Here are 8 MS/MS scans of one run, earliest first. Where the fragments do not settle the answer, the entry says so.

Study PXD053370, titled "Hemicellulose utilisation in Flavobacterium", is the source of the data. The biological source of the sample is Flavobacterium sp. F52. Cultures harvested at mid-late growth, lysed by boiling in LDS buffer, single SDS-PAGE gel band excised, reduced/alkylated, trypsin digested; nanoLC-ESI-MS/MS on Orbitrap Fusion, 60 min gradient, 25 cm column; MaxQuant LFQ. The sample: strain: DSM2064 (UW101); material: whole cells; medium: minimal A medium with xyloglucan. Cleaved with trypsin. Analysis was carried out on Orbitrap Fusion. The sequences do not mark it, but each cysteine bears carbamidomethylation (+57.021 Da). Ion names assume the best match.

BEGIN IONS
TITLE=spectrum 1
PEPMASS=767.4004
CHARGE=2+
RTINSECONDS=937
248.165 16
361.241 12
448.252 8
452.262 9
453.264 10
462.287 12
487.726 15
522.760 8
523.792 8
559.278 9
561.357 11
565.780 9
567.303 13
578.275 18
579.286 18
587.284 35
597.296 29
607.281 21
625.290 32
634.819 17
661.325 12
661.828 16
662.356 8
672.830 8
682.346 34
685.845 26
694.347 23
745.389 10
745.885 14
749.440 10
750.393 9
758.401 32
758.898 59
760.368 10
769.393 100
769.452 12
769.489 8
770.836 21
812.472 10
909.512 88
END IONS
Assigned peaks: y3 +ITK at 361.241 | y4 +T at 462.287 | y5 +V at 561.357 | y8 +PHN at 909.512 | y9++ +H at 523.792 | y10++ +S at 567.303 | y12++ +TE at 682.346 | b6 at 625.290 | b11++ at 587.284 | b13++ +IT at 694.347 | b6-H2O at 607.281 | b11-H2O++ at 578.275 | b12-H2O++ at 634.819 | b13-NH3++ at 685.845 | a6 at 597.296 | prec-H2O++ at 758.401 | prec-NH3++ at 758.898 | PHNVTI internal at 662.356
Interpretation: GITESHPHNVTITK
Conf.: 99%
Other contenders: none in contention
Modifications: none
Elemental formula: C66H108N20O22
Source protein: Inosine-5'-monophosphate dehydrogenase (guaB, A0A444VY22)
Protein positions: 470-483
Observed mass: 1532.786 Da

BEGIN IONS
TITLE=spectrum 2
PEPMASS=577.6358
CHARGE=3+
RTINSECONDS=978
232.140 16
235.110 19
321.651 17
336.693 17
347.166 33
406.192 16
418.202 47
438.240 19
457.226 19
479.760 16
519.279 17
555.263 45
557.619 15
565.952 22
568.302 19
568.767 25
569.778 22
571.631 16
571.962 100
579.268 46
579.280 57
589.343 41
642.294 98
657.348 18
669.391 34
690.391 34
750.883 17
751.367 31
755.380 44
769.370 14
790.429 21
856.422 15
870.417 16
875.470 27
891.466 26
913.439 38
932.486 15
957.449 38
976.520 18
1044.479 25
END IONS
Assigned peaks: y2 +GR at 232.140 | y3 +N[+0.9840] at 347.166 | y4 +A at 418.202 | y5 +H at 555.263 | y6 +S at 642.294 | y6++ at 321.651 | y7 +L at 755.380 | y8 +T at 856.422 | y9 +G at 913.439 | y9++ at 457.226 | b5 at 589.343 | b6 +T at 690.391 | b8 +QG at 875.470 | b8++ at 438.240 | b9 +T at 976.520 | b12++ +LSH at 657.348 | b6-H2O++ at 336.693 | b9-H2O++ at 479.760 | prec-H2O+++ at 571.631 | prec-NH3+++ at 571.962
Interpretation: RIFATTQGTLSHAN[+0.9840]GR
Conf.: 98%
Other contenders: none in contention
Modifications: deamidation on N14
Elemental formula: C73H119N25O24
Source protein: TonB-dependent Receptor Plug Domain protein (BB050_03029, A0AAC9D1N5)
Protein positions: 476-491
Observed mass: 1729.886 Da

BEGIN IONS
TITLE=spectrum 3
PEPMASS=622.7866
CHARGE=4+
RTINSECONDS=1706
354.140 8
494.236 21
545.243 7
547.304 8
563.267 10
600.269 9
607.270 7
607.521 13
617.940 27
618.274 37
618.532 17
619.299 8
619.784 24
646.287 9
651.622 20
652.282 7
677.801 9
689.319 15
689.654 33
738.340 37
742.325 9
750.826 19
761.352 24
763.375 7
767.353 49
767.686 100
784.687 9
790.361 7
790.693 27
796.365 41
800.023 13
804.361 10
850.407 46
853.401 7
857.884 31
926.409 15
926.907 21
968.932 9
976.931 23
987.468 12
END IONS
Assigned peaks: y4 at 547.304 | y6 +ES at 763.375 | y7 +S at 850.407 | y8 +H at 987.468 | y8++ at 494.236 | y10++ +NH at 619.784 | y12++ +FN[+0.9840] at 750.826 | y14++ +DV at 857.884 | y15++ +H at 926.409 | y15+++ at 617.940 | y16++ +T at 976.931 | y16+++ at 651.622 | y17+++ +L at 689.319 | y18+++ +F at 738.340 | y19+++ +S at 767.353 | y20+++ +S at 796.365 | b6-H2O at 619.299 | b13-H2O++ at 742.325 | prec-H2O++++ at 618.274 | prec-NH3++++ at 618.532 | THD internal at 354.140 | y17+++ isotope at 689.654 | y19+++ isotope at 767.686 | y15++ isotope at 926.907
Interpretation: TSSFLTHDVFN[+0.9840]NHHSESQLMR
Conf.: 85%
Other contenders: TSSFLTHDVFNN[+0.9840]HHSESQLMR, 10%
The peaks do not settle the modification site.
Modifications: deamidation on N11
Elemental formula: C106H158N32O36S
Source protein: Glycine dehydrogenase (decarboxylating) (gcvP, A0AAC9D079)
Protein positions: 476-496
Observed mass: 2487.117 Da

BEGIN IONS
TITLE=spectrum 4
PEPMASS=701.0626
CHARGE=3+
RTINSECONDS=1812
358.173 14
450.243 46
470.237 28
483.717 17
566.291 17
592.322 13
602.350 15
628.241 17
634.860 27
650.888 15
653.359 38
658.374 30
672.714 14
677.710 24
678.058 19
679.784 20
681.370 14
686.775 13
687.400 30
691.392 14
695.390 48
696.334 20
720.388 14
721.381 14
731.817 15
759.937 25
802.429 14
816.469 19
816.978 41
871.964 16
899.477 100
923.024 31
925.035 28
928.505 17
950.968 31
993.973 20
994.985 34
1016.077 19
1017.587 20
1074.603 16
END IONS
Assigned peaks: y6 at 687.400 | y7 +N[+0.9840] at 802.429 | y8 +P at 899.477 | y8++ at 450.243 | y12++ at 634.860 | y14++ +HI at 759.937 | y15++ +L at 816.469 | y17++ +NV at 923.024 | y18+++ +Q at 658.374 | b5 at 470.237 | b7 +LH at 720.388 | b10 +ILA at 1017.587 | b11 +G at 1074.603 | b17++ at 871.964 | b18++ +I at 928.505 | b6-NH3 at 566.291 | prec-NH3+++ at 695.390
Interpretation: AGQNVLHILAGKPN[+0.9840]QAEIVK
Conf.: 98%
Other contenders: none in contention
Modifications: deamidation on N14
Elemental formula: C93H157N27O28
Observed mass: 2100.166 Da

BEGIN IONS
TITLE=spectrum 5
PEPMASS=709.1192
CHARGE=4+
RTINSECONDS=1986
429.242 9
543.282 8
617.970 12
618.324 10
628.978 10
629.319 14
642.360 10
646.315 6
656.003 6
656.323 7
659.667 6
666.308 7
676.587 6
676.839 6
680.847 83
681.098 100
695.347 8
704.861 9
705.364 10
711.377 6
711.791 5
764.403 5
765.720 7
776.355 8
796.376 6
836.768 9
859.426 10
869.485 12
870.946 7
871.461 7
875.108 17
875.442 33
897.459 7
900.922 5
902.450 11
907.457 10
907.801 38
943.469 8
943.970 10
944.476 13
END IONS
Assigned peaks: y4 at 429.242 | y5 +N at 543.282 | y6 +V at 642.360 | y8 +NL at 869.485 | y15++ at 870.946 | y22+++ at 836.768 | y23+++ +N[+0.9840] at 875.108 | y24+++ +P at 907.457 | y24++++ at 680.847 | b16+++ at 617.970 | b20+++ at 764.403 | b12-NH3++ at 646.315 | prec-NH3++++ at 704.861 | PIADKW internal at 711.377 | y24++++ isotope at 681.098 | y23+++ isotope at 875.442
Interpretation: IPN[+0.9840]GPIADKWTNYKDHINLVNPANK
Conf.: 50%
Other contenders: none in contention
Observed mass: 2832.448 Da

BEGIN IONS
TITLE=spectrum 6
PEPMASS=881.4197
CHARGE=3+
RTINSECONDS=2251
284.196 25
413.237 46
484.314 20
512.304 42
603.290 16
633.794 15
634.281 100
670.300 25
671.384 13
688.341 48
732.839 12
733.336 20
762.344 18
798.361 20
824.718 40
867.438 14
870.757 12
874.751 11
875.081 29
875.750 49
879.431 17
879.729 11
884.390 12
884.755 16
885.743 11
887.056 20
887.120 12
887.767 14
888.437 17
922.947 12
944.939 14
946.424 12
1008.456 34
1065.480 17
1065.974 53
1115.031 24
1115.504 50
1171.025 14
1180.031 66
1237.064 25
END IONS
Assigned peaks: y6 at 670.300 | y7 +Q at 798.361 | y11++ at 634.281 | y13++ +PT at 733.336 | y18++ at 1008.456 | y19++ +D at 1065.974 | y20++ +V at 1115.504 | y21++ +E at 1180.031 | y22+++ +L at 824.718 | b3 +GLL at 284.196 | b4 +E at 413.237 | b5 +V at 512.304 | b13++ at 688.341 | b17++ at 922.947 | y21-H2O++ at 1171.025 | b21-NH3++ at 1115.031 | a5 at 484.314 | prec-NH3+++ at 875.750
Interpretation: GLLEVDQDHLGPTPAN[+0.9840]WQSADYSK
Conf.: 80%
Other contenders: none in contention
Observed mass: 2641.237 Da

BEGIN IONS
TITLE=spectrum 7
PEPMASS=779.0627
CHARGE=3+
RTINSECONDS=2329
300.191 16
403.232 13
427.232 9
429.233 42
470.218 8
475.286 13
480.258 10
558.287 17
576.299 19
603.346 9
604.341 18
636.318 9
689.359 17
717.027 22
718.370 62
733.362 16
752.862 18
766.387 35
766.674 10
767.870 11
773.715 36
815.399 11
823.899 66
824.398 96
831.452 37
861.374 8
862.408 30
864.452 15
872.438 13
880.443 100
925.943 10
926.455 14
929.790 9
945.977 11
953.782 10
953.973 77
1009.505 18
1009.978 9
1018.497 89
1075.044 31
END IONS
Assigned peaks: y3 +EVR at 403.232 | y5 +SL at 603.346 | y6 +D at 718.370 | y7 +I at 831.452 | y8++ +Q at 480.258 | y13++ at 766.387 | y14++ +N[+0.9840] at 823.899 | y15++ +L at 880.443 | y16++ +F at 953.973 | y17++ +E at 1018.497 | y18++ +I at 1075.044 | y18+++ at 717.027 | b3 +SVI at 300.191 | b4 +E at 429.233 | b5 +F at 576.299 | b13++ at 752.862 | y11-H2O++ at 636.318 | y14-NH3++ at 815.399 | y17-H2O++ at 1009.505 | y17-NH3++ at 1009.978 | b5-H2O at 558.287 | y14++ isotope at 824.398
Interpretation: SVIEFLN[+0.9840]NKSENQIDSLEVR
Conf.: 85%
Other contenders: SVIEFLNN[+0.9840]KSENQIDSLEVR, 5%
The peaks do not settle the modification site.
Modifications: deamidation on N7
Elemental formula: C100H163N27O37
Observed mass: 2334.166 Da

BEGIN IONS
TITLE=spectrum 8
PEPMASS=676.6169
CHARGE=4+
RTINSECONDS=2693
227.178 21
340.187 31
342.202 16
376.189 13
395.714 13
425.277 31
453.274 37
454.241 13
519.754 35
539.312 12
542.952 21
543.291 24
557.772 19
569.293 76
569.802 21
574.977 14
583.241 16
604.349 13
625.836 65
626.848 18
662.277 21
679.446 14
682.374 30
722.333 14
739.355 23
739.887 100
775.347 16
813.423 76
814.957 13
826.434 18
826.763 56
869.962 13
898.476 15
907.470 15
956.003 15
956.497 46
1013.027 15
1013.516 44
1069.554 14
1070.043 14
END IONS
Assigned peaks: y9 at 907.470 | y9++ at 454.241 | y10++ +M at 519.754 | y11++ +V at 569.293 | y12++ +L at 625.836 | y13++ +I at 682.374 | y14++ +D at 739.887 | y15++ +F at 813.423 | y16++ +L at 869.962 | y17++ +G at 898.476 | y18++ +N[+0.9840] at 956.003 | y19++ +N at 1013.027 | y20++ +I at 1069.554 | y23+++ +PEI at 826.434 | b2 +II at 227.178 | b4 +PE at 453.274 | b6 +II at 679.446 | a4 at 425.277 | IPE internal at 340.187 | DIL internal at 342.202 | LFD internal at 376.189
Interpretation: IIPEIINN[+0.9840]GLFDILVMGTHGHTGLK
Conf.: 90%
Other contenders: IIPEIIN[+0.9840]NGLFDILVMGTHGHTGLK, 5%
The peaks do not settle the modification site.
Modifications: deamidation on N8
Elemental formula: C123H199N31O35S
Observed mass: 2702.438 Da